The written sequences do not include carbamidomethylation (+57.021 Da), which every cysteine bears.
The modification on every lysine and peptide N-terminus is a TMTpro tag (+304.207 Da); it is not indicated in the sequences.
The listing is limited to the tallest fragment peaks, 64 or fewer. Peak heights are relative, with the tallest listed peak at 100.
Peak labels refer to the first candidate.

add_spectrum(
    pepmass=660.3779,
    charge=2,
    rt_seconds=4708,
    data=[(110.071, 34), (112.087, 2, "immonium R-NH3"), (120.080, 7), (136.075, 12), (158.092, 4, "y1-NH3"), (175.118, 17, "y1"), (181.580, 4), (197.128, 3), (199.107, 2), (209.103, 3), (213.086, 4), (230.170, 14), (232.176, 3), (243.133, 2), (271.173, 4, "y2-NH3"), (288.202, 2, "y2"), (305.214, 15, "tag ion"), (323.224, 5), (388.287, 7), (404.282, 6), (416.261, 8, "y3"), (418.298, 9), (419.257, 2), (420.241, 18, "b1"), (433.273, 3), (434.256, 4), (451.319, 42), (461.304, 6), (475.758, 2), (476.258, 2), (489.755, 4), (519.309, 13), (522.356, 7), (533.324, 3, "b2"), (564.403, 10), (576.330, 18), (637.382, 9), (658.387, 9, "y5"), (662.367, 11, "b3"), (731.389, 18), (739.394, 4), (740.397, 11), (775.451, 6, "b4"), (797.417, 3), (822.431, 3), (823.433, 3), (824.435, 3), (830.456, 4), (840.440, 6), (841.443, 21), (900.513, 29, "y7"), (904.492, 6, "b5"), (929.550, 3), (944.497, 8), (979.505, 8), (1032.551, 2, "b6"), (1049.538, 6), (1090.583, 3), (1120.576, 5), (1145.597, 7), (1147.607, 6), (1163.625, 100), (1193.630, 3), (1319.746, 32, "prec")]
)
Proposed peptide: DLELEQLR [high]
Mods: only the fixed ones
Chemical formula: C51[13C]7H99N13[15N]2O19
Precursor mass error: -0.4 ppm
Intensity explained: 27%
Bonds covered: 7 of 7
Protein: GRIP and coiled-coil domain-containing protein 1 (Gcc1, Q9D4H2)
Location: 600-607
Taxon: Mus musculus
Residues whose order the peaks leave open: none

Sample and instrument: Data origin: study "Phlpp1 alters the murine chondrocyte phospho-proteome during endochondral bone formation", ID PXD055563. The specimen is from Mus musculus. Experimental condition: material: chondrocytes; extract: total protein (unenriched); fraction: 04. Enzyme: trypsin. Instrument: Orbitrap Fusion Lumos.